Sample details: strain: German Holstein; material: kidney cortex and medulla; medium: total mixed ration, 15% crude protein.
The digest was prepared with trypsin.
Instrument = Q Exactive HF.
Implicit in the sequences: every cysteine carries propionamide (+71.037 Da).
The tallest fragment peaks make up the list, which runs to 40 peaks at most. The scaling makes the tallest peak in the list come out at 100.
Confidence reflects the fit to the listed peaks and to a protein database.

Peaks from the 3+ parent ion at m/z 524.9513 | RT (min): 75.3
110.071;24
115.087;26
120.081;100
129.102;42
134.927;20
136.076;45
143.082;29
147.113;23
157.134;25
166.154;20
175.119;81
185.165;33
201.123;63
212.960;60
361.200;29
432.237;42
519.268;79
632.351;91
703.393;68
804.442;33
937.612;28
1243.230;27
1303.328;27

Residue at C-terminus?
The residue is arginine (R).

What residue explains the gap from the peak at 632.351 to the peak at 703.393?
The difference is 71.042, which corresponds to alanine (A), residue mass 71.037.

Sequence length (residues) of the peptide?
Residue count: 15.

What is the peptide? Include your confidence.
AALTSPDLTALSAWR (high, 99%)

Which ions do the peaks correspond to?
115.09 [a2], 143.08 [b2], 175.12 [y1], 201.12 [int LS], 361.20 [y2], 432.24 [y3], 519.27 [y4], 632.35 [y5], 703.39 [y6], 804.44 [y7]

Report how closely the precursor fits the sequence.
The calculated value is m/z 524.9509, and the resulting error is +0.8 ppm.